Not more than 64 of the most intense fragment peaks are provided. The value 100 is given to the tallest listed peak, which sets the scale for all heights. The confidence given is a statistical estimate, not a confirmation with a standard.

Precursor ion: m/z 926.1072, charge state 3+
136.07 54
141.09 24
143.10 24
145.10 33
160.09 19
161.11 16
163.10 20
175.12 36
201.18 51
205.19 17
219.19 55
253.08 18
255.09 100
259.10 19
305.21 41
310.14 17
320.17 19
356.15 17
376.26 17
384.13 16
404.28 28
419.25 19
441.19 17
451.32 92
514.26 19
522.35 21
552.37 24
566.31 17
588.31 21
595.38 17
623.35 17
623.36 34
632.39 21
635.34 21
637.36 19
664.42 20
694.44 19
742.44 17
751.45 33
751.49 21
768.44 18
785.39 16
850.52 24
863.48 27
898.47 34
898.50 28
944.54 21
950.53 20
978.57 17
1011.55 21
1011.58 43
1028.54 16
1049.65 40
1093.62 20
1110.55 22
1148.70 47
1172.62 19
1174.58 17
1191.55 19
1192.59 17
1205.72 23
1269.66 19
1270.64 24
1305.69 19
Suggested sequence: [+304.2054]-NFGFQLYMSDPSGNYGGWK[+304.2054] (very strong)
Molecular formula: C114[13C]14H182N30[15N]2O35S
Calculated monoisotopic mass: 2775.3576 Da
Share of listed intensity explained: 24%
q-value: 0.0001
Neutral mass: 2775.300 Da
Order taken from the database: F2-G3, F4-Q5, Y7-M8, S9-D10, S12-G13, N14-Y15, G16-W18
Assigned peaks:
mz,ion
136.07,imm Y
305.21,tag ion
419.25,b1
451.32,y1
623.35,b3
635.34,y9 2+
751.45,y4
898.47,b5
1011.55,b6
1028.54,y6
1172.62,y8
1269.66,y9
1305.69,b8

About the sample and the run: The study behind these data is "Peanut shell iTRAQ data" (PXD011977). Sample from Arachis hypogaea. Conditions of this sample: run type: fraction series; material: shell; extract: high-pH reversed-phase peptide fraction; itraq channels: mixed treatment conditions. Enzymatic digestion was performed using trypsin. Measured on TripleTOF 5600.